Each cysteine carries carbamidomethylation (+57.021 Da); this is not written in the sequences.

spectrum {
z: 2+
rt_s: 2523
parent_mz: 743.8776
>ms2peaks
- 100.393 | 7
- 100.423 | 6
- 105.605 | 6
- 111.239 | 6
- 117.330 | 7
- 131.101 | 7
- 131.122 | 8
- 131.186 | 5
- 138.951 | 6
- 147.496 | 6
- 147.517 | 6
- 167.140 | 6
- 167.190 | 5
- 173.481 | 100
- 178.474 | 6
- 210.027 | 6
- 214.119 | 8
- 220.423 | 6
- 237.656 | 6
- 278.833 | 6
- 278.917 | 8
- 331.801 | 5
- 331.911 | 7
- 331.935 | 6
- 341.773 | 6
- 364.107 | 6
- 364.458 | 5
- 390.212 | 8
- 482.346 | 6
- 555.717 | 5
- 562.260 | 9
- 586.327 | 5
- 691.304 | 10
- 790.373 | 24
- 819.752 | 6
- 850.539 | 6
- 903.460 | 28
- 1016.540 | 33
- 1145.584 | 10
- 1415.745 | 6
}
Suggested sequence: AAAGAEIIVEGN[Deamidated]GASR [high, 95%]
Mods: deamidation on N12
Elemental formula: C61H103N19O24
Theoretical neutral mass: 1485.7423 Da
Cleavages seen: 8 of 15
Protein: Phosphoenolpyruvate synthase (DVU_1833, Q72B07)
Taxon: Nitratidesulfovibrio vulgaris
Observed mass: 1485.741 Da
Interpreted peaks:
390.212  y4
562.260  y6
691.304  y7
790.373  y8
903.460  y9
1016.540  y10
1145.584  y11
214.119  b3

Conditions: Sampled organism(s): Nitratidesulfovibrio vulgaris str. Hildenborough. Sample details: strain: Hildenborough DSM 644; material: whole cell pellet; treatment: no sulfamethoxazole; dose: 0 µM; medium: hydrogen, acetate, sulfate; time: day 31, late stationary phase; extract: tryptic digest of crude extract. The protease here was trypsin. Which instrument and fragmentation? Orbitrap Fusion and HCD.